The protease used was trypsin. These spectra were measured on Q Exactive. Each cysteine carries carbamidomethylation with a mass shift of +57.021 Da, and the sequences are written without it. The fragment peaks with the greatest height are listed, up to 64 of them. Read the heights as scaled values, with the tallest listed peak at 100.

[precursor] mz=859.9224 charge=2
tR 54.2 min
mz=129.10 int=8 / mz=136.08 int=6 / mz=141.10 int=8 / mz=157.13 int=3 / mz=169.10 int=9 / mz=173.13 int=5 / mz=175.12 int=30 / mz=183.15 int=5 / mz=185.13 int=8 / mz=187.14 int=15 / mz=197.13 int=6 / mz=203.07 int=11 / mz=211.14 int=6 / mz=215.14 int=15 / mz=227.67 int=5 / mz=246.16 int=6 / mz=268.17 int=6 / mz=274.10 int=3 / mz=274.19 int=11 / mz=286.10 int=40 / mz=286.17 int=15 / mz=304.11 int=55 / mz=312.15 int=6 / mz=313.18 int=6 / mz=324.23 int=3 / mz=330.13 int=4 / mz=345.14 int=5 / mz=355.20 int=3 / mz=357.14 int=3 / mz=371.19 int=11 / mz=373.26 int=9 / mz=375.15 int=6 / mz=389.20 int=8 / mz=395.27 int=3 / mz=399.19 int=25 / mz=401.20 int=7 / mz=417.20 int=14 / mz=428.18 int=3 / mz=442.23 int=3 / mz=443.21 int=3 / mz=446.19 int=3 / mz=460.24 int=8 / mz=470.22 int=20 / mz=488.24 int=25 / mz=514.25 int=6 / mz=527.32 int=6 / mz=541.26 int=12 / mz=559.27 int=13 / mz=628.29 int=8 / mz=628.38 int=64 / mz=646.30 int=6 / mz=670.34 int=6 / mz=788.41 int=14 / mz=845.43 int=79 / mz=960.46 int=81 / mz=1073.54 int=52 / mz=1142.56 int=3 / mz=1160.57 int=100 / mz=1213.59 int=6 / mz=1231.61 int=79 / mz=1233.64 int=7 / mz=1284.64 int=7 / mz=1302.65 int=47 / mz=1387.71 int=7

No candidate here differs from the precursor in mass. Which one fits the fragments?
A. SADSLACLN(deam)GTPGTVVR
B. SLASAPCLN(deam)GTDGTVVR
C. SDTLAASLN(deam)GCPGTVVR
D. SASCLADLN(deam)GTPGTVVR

C

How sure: 99%
Peaks accounted for:
| m/z | ion |
|---|---|
| 157.13 | LA-CO internal |
| 175.12 | y1 |
| 185.13 | LA internal |
| 187.14 | TL-CO internal |
| 197.13 | TL-H2O internal |
| 203.07 | b2 |
| 215.14 | TL internal |
| 268.17 | TLA-H2O internal |
| 274.19 | y2 |
| 286.10 | b3-H2O |
| 286.17 | TLA internal |
| 304.11 | b3 |
| 355.20 | PGTV internal |
| 373.26 | y3 |
| 389.20 | a4 |
| 399.19 | b4-H2O |
| 401.20 | DTLA internal |
| 417.20 | b4 |
| 460.24 | a5 |
| 470.22 | b5-H2O |
| 488.24 | b5 |
| 541.26 | b6-H2O |
| 559.27 | b6 |
| 628.29 | b7-H2O |
| 628.38 | y6 |
| 646.30 | b7 |
| 788.41 | y7 |
| 845.43 | y8 |
| 960.46 | y9 |
| 1073.54 | y10 |
| 1142.56 | y11-H2O |
| 1160.57 | y11 |
| 1213.59 | y12-H2O |
| 1231.61 | y12 |
| 1284.64 | y13-H2O |
| 1302.65 | y13 |